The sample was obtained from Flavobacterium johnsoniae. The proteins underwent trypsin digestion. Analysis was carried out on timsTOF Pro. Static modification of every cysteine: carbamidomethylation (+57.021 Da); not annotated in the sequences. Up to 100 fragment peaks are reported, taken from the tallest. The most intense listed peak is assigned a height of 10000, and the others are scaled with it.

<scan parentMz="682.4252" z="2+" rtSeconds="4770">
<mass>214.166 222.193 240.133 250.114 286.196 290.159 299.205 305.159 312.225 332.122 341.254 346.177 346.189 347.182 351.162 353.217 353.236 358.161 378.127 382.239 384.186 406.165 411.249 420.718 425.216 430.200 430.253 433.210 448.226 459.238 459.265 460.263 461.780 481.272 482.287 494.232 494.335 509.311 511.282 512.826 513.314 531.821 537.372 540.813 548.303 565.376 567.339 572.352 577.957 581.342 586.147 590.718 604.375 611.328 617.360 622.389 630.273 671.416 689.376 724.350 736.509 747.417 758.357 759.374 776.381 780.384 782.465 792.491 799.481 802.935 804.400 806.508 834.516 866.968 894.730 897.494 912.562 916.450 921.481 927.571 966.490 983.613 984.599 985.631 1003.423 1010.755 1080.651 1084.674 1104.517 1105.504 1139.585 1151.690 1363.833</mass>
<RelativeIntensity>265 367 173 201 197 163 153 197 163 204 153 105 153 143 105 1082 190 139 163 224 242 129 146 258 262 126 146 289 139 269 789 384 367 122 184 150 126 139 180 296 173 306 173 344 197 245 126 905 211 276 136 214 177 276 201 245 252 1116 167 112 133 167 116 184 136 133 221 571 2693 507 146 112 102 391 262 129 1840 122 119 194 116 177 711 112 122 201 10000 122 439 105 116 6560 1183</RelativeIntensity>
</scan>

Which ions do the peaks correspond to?
240.133 = internal APA | 346.189 = y4+ | 353.217 = internal APAL | 459.265 = y5+ | 509.311 = internal PALQV | 537.372 = a6+ | 565.376 = b6+ | 572.352 = y6+ | 617.360 = y13-NH3++ | 622.389 = internal PALQVL | 671.416 = y7+ | 782.465 = y8-NH3+ | 792.491 = b8+ | 799.481 = y8+ | 912.562 = y9+ | 983.613 = y10+ | 1080.651 = y11+ | 1151.690 = y12+

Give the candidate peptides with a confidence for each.
1) LVAPALQVLLGGGR - confident

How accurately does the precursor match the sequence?
Expected m/z 682.4246; deviation +0.8 ppm.

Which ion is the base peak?
Ion: y11+. m/z: 1080.651. Corresponds to the last 11 residues (PALQVLLGGGR), charge 1+.

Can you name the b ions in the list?
b6 and b8.